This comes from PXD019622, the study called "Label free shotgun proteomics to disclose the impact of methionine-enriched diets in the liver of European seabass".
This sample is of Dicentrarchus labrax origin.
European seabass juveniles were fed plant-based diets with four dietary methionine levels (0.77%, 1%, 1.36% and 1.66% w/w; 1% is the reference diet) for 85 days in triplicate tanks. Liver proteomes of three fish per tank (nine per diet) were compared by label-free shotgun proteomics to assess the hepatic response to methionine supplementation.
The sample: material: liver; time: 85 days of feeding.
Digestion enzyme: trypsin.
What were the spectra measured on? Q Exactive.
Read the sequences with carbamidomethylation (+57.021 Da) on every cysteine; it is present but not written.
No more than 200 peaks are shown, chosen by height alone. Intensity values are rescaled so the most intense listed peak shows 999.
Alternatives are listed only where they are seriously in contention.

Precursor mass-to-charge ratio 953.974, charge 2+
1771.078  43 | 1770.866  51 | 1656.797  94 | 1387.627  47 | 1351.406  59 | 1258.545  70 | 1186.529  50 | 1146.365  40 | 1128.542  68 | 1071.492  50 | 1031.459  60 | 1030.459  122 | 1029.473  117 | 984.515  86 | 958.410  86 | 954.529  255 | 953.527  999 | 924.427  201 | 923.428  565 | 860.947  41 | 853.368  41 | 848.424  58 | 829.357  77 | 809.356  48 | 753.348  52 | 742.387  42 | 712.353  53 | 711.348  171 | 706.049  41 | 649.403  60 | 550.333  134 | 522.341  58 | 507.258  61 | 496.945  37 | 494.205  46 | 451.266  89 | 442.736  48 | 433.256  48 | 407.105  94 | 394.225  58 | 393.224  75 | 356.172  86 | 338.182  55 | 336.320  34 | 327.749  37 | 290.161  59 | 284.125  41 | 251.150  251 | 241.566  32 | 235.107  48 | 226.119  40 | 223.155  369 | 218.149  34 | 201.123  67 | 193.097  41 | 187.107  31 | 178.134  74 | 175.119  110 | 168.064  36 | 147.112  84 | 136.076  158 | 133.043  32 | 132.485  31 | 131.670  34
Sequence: HISLVVYGDPN(+0.98)GFSAMAK
Estimated confidence: high
Modified residues: deamidation on N11
Monoisotopic mass: 1905.9295 Da
Cleavages seen: 10 of 17
From protein: Alpha-aminoadipic semialdehyde synthase, mitochondrial (aass, A0A8C4F600)
Residues: 891-908
Species: Dicentrarchus labrax
Observed mass: 1905.933 Da
Residues whose order the peaks leave open: H1-I2, Y7-D9, P10-N11, G12-F13, S14-M16
Peaks accounted for: Y immonium 136.08, y1+ 147.11, y2-NH3+ 201.12, y2+ 218.15, a2+ 223.16, int. FS 235.11, b2+ 251.15, b3+ 338.18, b4-H2O+ 433.26, b4+ 451.27, y5+ 507.26, a5+ 522.34, b5+ 550.33, b6+ 649.40, y7+ 711.35, y7+ isotope 712.35, y8-NH3+ 809.36, y9+ 923.43, y9+ isotope 924.43, b9+ 984.52, y12+ 1258.55, y16+ 1656.80